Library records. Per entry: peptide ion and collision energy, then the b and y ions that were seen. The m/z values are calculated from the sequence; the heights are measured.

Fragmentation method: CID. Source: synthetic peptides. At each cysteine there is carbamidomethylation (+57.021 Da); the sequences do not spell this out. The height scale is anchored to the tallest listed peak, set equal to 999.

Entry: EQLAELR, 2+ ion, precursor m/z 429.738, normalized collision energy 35
417.246 [999] (y3)
288.203 [979] (y2)
488.283 [819] (y4)
601.367 [499] (y5)
175.119 [144] (y1)
301.187 [103] (y5++)
258.108 [70] (b2)
571.272 [33] (b5)
371.193 [31] (b3)
365.216 [9] (y6++)
442.230 [7] (b4)
684.356 [6] (b6)
729.425 [3] (y6)

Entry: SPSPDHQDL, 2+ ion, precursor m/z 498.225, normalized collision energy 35
406.183 [999] (y7++)
432.678 [934] (b8++)
724.326 [930] (y6)
454.709 [642] (y8++)
811.358 [594] (y7)
185.092 [438] (b2)
375.164 [268] (b7++)
375.187 [268] (y3)
272.124 [188] (b3)
621.263 [160] (b6)
749.321 [138] (b7)
362.667 [126] (y6++)
247.129 [114] (y2)
864.348 [102] (b8)
512.246 [91] (y4)
627.273 [80] (y5)
484.204 [53] (b5)
908.411 [8] (y8)
369.177 [6] (b4)
314.140 [5] (y5++)
311.135 [2] (b6++)
256.627 [1] (y4++)

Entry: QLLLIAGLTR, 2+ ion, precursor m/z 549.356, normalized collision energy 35
517.309 [999] (y5)
630.393 [683] (y6)
446.272 [500] (y4)
743.477 [312] (y7)
856.561 [303] (y8)
355.234 [175] (b3)
468.318 [125] (b4)
652.439 [118] (b6)
276.167 [105] (y2)
581.402 [98] (b5)
242.150 [96] (b2)
389.251 [56] (y3)
822.545 [32] (b8)
428.784 [31] (y8++)
709.461 [17] (b7)
372.242 [15] (y7++)
923.592 [15] (b9)
175.119 [13] (y1)
969.646 [5] (y9)
485.326 [3] (y9++)
259.158 [3] (y5++)
315.700 [2] (y6++)

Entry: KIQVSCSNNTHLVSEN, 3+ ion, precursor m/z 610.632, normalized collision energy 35
741.380 [999] (b13++)
849.417 [447] (b15++)
784.896 [140] (b14++)
566.774 [65] (b10++)
349.135 [60] (y3)
691.846 [39] (b12++)
557.760 [37] (y10++)
561.288 [33] (y5)
851.397 [28] (y15++)
469.313 [21] (b4)
556.345 [20] (b5)
516.251 [15] (b9++)
635.304 [14] (b11++)
803.408 [12] (b7)
681.291 [12] (y12++)
794.855 [11] (y14++)
514.244 [8] (y9++)
459.229 [8] (b8++)
370.245 [7] (b3)
716.376 [7] (b6)
799.394 [6] (y7)
262.103 [6] (y2)
448.204 [6] (y4)
698.347 [6] (y6)
400.201 [5] (y7++)
457.222 [5] (y8++)
917.451 [4] (b8)
637.775 [4] (y11++)
242.186 [4] (b2)
913.437 [4] (y8)
402.208 [3] (b7++)
235.160 [2] (b4++)
278.676 [2] (b5++)
1031.494 [1] (b9)
1027.480 [1] (y9)
1132.542 [1] (b10)
1114.512 [1] (y10)
1361.575 [1] (y12)

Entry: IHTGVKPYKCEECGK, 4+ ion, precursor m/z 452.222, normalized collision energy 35
519.246 [999] (y13+++)
585.750 [817] (y9++)
564.933 [631] (y14+++)
390.835 [374] (y9+++)
391.644 [189] (y6++)
251.150 [144] (b2)
508.288 [121] (b5)
553.925 [99] (b14+++)
485.564 [81] (y12+++)
433.534 [78] (y10+++)
537.223 [59] (y8++)
622.250 [46] (y5)
364.165 [42] (y3)
493.208 [37] (y4)
782.281 [35] (y6)
409.219 [28] (b4)
636.383 [27] (b6)
649.797 [27] (y10++)
534.918 [26] (b13+++)
727.842 [23] (y12++)
395.546 [22] (b10+++)
352.198 [22] (b3)
778.366 [16] (y13++)
481.575 [15] (b12+++)
358.485 [13] (y8+++)
592.816 [12] (b10++)
367.221 [11] (b7++)
205.113 [11] (b4++)
299.504 [10] (b8+++)
910.376 [10] (y7)
699.331 [9] (y11++)
147.113 [7] (y1)
318.695 [7] (b6++)
342.203 [7] (b9+++)
204.134 [6] (y2)
657.337 [5] (b11++)
455.691 [5] (y7++)
1073.439 [3] (y8)
245.150 [2] (b7+++)
1024.594 [2] (b9)
733.436 [2] (b7)
304.130 [2] (y7+++)
1170.492 [1] (y9)
247.107 [1] (y4++)
896.499 [1] (b8)
448.753 [1] (b8++)
1298.587 [1] (y10)

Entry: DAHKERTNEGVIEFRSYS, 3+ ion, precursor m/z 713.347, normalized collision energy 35
907.955 [999] (y15++)
619.300 [695] (b11++)
901.441 [677] (y7)
843.908 [629] (y14++)
659.315 [501] (y5)
788.357 [475] (y6)
675.842 [351] (b12++)
740.363 [238] (b13++)
541.255 [210] (b9++)
1057.531 [201] (y9)
779.386 [172] (y13++)
701.336 [159] (y12++)
569.765 [130] (b10++)
476.733 [110] (b8++)
324.130 [107] (b3)
512.246 [86] (y4)
976.485 [72] (y16++)
1000.510 [67] (y8)
813.897 [56] (b14++)
891.948 [50] (b15++)
452.225 [47] (b4)
1237.592 [47] (b11)
952.460 [45] (b8)
581.268 [43] (b5)
451.224 [38] (y7++)
935.464 [36] (b16++)
1186.574 [32] (y10)
650.812 [30] (y11++)
838.417 [22] (b7)
593.791 [20] (y10++)
369.188 [17] (b6++)
737.369 [16] (b6)
356.145 [15] (y3)
1081.502 [15] (b9)
1138.524 [15] (b10)
419.712 [14] (b7++)
529.269 [14] (y9++)
269.113 [14] (y2)
1401.664 [10] (y12)
1300.617 [10] (y11)
1350.676 [6] (b12)
291.138 [5] (b5++)
330.161 [4] (y5++)

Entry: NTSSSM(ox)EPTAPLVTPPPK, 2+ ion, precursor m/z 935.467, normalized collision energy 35
1117.662 [999] (y11)
848.524 [603] (y8)
1432.662 [424] (b14)
438.271 [411] (y4)
539.319 [290] (y5)
753.272 [234] (b7)
1246.704 [230] (y12)
1331.615 [217] (b13)
827.921 [196] (y16++)
1022.410 [189] (b10)
919.561 [125] (y9)
1393.740 [83] (y13)
784.405 [82] (y15++)
1480.772 [78] (y14)
341.218 [76] (y3)
878.445 [60] (y17++)
850.325 [45] (b8)
624.229 [42] (b6)
1119.462 [40] (b11)
1232.546 [39] (b12)
1020.609 [38] (y10)
1567.804 [31] (y15)
740.889 [30] (y14++)
638.387 [28] (y6)
951.372 [19] (b9)
1529.715 [17] (b15)
751.471 [15] (y7)
390.162 [12] (b4)
559.334 [8] (y11++)
1654.836 [6] (y16)
1626.768 [6] (b16)
477.194 [5] (b5)
460.284 [5] (y9++)
303.130 [1] (b3)
1723.821 [1] (b17)

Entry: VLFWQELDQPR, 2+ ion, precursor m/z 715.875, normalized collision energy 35
609.799 [999] (y9++)
1159.578 [578] (b9)
885.442 [531] (y7)
272.172 [482] (y2)
757.384 [445] (y6)
1071.522 [411] (y8)
515.257 [386] (y4)
400.230 [337] (y3)
1031.520 [299] (b8)
628.341 [298] (y5)
1218.590 [221] (y9)
916.493 [187] (b7)
674.366 [168] (b5)
803.409 [155] (b6)
546.307 [121] (b4)
360.228 [112] (b3)
666.341 [107] (y10++)
536.265 [99] (y8++)
213.160 [50] (b2)
443.225 [16] (y7++)
1256.631 [13] (b10)
379.196 [2] (y6++)
1331.674 [2] (y10)

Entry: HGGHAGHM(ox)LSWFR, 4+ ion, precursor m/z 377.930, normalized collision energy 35
334.484 [999] (b10+++)
401.164 [746] (b8++)
508.267 [735] (y3)
595.299 [727] (y4)
267.779 [704] (b8+++)
327.646 [589] (b7++)
305.473 [544] (b9+++)
560.771 [319] (y9++)
322.187 [309] (y2)
195.088 [298] (b2)
457.706 [216] (b9++)
457.884 [216] (y12+++)
428.213 [181] (y6++)
396.510 [156] (b11+++)
501.222 [147] (b10++)
525.253 [84] (y8++)
389.168 [80] (b4)
298.153 [75] (y4++)
517.227 [71] (b6)
708.383 [67] (y5)
460.205 [54] (b5)
230.606 [47] (b5++)
254.637 [46] (y3++)
175.119 [46] (y1)
496.742 [41] (y7++)
218.767 [40] (b7+++)
252.109 [25] (b3)
594.262 [21] (b11++)
259.117 [16] (b6++)
173.080 [11] (b6+++)
161.597 [8] (y2++)
654.286 [8] (b7)
855.418 [7] (y6)
154.073 [3] (b5+++)
445.533 [3] (b12+++)
438.877 [3] (y11+++)
629.301 [1] (y10++)
126.558 [1] (b3++)
686.322 [1] (y12++)